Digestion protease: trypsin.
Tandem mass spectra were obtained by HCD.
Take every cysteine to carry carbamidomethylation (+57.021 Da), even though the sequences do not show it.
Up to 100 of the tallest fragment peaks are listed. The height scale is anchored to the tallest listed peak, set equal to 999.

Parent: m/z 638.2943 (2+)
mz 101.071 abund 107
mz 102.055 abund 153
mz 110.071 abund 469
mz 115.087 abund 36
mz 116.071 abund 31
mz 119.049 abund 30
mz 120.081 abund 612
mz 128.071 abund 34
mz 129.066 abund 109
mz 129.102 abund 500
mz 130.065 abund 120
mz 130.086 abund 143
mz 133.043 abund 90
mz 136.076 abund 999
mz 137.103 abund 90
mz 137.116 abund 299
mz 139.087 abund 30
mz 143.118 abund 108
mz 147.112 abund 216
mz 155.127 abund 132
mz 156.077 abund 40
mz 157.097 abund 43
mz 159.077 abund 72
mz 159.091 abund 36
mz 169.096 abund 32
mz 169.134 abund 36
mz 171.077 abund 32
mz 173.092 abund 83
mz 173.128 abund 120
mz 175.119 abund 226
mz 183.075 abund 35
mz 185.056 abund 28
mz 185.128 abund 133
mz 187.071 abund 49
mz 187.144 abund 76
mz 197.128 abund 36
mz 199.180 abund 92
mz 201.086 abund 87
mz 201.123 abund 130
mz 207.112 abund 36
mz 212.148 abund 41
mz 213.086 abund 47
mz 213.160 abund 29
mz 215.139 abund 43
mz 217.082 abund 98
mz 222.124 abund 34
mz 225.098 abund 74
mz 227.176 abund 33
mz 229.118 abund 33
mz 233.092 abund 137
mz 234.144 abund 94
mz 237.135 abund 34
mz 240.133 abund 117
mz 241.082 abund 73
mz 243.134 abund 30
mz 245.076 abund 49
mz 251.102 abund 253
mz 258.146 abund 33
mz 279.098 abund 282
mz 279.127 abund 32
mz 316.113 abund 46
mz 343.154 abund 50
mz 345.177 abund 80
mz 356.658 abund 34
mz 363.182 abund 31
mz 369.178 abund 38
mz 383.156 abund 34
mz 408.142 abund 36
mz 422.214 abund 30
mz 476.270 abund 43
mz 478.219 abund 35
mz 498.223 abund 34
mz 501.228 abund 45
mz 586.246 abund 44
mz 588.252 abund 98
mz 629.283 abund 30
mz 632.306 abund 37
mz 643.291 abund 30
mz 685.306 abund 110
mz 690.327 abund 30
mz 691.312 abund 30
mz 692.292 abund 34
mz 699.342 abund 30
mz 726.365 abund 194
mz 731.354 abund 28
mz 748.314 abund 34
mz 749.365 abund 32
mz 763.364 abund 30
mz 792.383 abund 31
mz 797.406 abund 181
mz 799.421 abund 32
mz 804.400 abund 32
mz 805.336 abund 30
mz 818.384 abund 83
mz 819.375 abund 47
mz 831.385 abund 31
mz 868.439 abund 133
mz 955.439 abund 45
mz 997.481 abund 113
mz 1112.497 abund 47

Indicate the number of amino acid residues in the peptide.
The peptide is 11 residues long.

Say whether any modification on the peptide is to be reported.
Yes: deamidation on Q9.

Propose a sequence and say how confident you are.
YDEAASYIQ(+0.98)SK
Reliability: confident, 99%

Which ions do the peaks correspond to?
147.112 (y1), 234.144 (y2), 476.270 (y4), 726.365 (y6), 797.406 (y7), 868.439 (y8), 997.481 (y9), 279.098 (b2), 408.142 (b3), 129.102 (y1-H2O), 130.086 (y1-NH3), 345.177 (y3-H2O), 251.102 (a2), 629.283 (precursor-H2O(2+)), 316.113 (internal DEA), 102.055 (immonium E), 136.076 (immonium Y)

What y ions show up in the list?
y1, y2, y4, y6, y7, y8 and y9.

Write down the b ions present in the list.
b2 and b3.

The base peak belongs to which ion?
m/z 136.076 corresponds to immonium Y, i.e. the immonium ion of tyrosine.